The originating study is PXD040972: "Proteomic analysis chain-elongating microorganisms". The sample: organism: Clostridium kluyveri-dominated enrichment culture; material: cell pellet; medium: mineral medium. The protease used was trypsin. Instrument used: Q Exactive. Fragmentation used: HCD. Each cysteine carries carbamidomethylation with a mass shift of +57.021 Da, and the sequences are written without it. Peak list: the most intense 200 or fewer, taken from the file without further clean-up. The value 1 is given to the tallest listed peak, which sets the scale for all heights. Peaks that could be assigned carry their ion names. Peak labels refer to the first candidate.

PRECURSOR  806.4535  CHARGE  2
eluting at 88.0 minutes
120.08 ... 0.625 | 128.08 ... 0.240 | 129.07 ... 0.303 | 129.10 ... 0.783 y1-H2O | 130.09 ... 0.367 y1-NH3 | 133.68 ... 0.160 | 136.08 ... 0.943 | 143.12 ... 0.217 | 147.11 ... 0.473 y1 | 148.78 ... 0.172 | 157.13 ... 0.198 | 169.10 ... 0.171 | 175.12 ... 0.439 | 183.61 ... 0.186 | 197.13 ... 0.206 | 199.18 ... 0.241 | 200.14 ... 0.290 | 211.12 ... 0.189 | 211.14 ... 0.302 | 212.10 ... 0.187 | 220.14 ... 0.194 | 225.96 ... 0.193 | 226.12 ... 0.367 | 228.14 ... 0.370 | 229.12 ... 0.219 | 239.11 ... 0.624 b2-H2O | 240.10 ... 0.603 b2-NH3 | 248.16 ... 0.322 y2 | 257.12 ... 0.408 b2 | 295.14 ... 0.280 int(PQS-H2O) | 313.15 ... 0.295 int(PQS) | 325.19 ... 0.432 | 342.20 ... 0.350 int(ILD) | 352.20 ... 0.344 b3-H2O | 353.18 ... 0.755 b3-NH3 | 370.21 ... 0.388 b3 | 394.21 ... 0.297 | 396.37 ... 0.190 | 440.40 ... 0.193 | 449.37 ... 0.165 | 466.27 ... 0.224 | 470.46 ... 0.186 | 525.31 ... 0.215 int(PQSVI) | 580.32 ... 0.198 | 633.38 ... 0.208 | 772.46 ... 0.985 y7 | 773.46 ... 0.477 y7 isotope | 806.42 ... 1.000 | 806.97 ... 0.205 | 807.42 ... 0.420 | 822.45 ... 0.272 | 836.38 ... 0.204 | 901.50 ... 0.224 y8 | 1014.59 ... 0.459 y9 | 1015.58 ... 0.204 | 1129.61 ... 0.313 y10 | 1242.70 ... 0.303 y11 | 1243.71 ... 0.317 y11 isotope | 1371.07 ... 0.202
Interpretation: QQILDIEPQSVITK, probability 99%
Modifications: none; Formula: C71H122N18O24; Precursor mass error: +2.8 ppm; Intensity explained: 46%; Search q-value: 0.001; Measured neutral mass: 1610.892 Da; Residues the ladder does not order: P8-I12